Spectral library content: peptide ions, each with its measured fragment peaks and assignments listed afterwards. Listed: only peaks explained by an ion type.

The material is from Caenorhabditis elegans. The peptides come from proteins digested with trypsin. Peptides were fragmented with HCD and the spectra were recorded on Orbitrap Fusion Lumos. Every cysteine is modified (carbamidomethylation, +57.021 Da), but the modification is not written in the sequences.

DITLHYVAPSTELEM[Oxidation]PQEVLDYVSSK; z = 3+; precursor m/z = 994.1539
130.085 : 110 [y1-NH3]
136.076 : 113 [imm Y]
226.119 : 242 [internal-PQ]
321.178 : 621 [y3]
330.167 : 143 [b3]
355.162 : 298 [internal-PQE]
420.246 : 168 [y4]
454.232 : 232 [internal-PQEV]
471.238 : 148 [internal-HYVA]
580.314 : 323 [b5]
632.835 : 201 [y11 2+]
698.335 : 278 [y6]
743.376 : 656 [b6]
811.421 : 427 [y7]
842.443 : 629 [b7]
913.481 : 1000 [b8]
1021.521 : 192 [y9-H2O]
1039.537 : 261 [y9]
1040.534 : 270 [y9 13C]
1150.574 : 196 [y10-NH3]
1264.643 : 815 [y11]
1327.670 : 217 [b12]
Confidence: 99%

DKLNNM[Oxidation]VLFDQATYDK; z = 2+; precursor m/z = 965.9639
129.103 : 546 [y1-H2O]
130.087 : 155 [y1-NH3]
136.076 : 238 [imm Y]
147.113 : 285 [y1]
226.120 : 611 [b2-H2O]
244.131 : 556 [b2]
262.141 : 714 [y2]
339.206 : 492 [b3-H2O]
357.215 : 492 [b3]
376.133 : 326 [internal-NNM[Oxidation]]
391.161 : 194 [internal-FDQ]
425.207 : 886 [y3]
471.258 : 181 [b4]
475.204 : 193 [internal-NNM[Oxidation]V]
526.255 : 729 [y4]
597.295 : 413 [y5]
708.327 : 355 [y6-NH3]
725.352 : 533 [y6]
831.400 : 293 [b7]
840.382 : 623 [y7]
933.973 : 375 [parent-CH4SO 2+]
934.477 : 609 [parent-CH4SO 2+ 13C]
956.976 : 206 [parent-H2O 2+]
957.462 : 206 [parent-NH3 2+]
987.443 : 739 [y8]
1082.519 : 220 [y9-H2O]
1100.527 : 1000 [y9]
1199.599 : 651 [y10]
1346.656 : 217 [y11]
Confidence: 99%

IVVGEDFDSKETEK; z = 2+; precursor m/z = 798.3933
130.087 : 66 [y1-NH3]
185.166 : 792 [a2]
213.161 : 922 [b2]
377.204 : 112 [y3]
549.754 : 125 [y9 2+]
634.345 : 131 [y5]
642.788 : 465 [y11 2+]
692.321 : 670 [y12 2+]
721.375 : 303 [y6]
983.466 : 279 [y8]
1098.494 : 363 [y9]
1227.532 : 140 [y10]
1284.562 : 987 [y11]
1383.632 : 1000 [y12]
Confidence: 99%

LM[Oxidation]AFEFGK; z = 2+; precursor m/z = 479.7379
120.081 : 178 [imm F]
129.102 : 204 [y1-H2O]
130.087 : 124 [y1-NH3]
147.113 : 130 [y1]
186.125 : 87 [y2-H2O]
197.129 : 292 [b2-CH4SO]
204.135 : 413 [y2]
261.128 : 156 [b2]
332.164 : 77 [b3]
348.160 : 167 [internal-AFE]
351.205 : 573 [y3]
447.742 : 439 [parent-CH4SO 2+]
462.238 : 94 [y4-H2O]
544.280 : 69 [b5-CH4SO]
627.316 : 245 [y5]
691.350 : 89 [b6-CH4SO]
698.355 : 1000 [y6]
781.391 : 288 [y7-CH4SO]
845.390 : 275 [y7]
Confidence: 99%

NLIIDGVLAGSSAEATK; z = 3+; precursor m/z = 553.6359
116.071 : 266 [y2-NH3 2+]
129.102 : 480 [y1-H2O]
130.086 : 249 [y1-NH3]
147.114 : 345 [y1]
200.140 : 451 [a2]
228.135 : 371 [b2]
341.221 : 181 [b3]
606.317 : 300 [y6]
693.335 : 368 [y7]
725.416 : 369 [b7]
750.367 : 1000 [y8]
821.404 : 776 [y9]
Confidence: 99%

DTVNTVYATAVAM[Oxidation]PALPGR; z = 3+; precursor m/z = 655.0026
136.076 : 69 [imm Y]
173.129 : 82 [internal-TV-CO]
175.120 : 91 [y1]
189.087 : 69 [a2]
198.089 : 47 [internal-NT-H2O]
199.072 : 42 [b2-H2O]
201.124 : 117 [internal-TV]
216.098 : 50 [internal-NT]
217.082 : 115 [b2]
297.157 : 73 [internal-TVN-H2O]
298.141 : 151 [b3-H2O]
305.688 : 105 [y6 2+]
312.167 : 61 [y3-NH3]
315.166 : 85 [internal-TVN]
329.195 : 199 [y3]
442.279 : 117 [y4]
513.234 : 66 [b5-H2O]
513.319 : 103 [y5]
610.370 : 1000 [y6]
612.299 : 61 [b6-H2O]
693.412 : 61 [y7-CH4SO]
757.405 : 138 [y7]
764.442 : 163 [y8-CH4SO]
828.442 : 289 [y8]
927.507 : 103 [y9]
998.551 : 64 [y10]
1018.489 : 62 [b10-H2O]
1019.477 : 57 [b10-NH3]
1170.636 : 50 [y12]
Confidence: 99%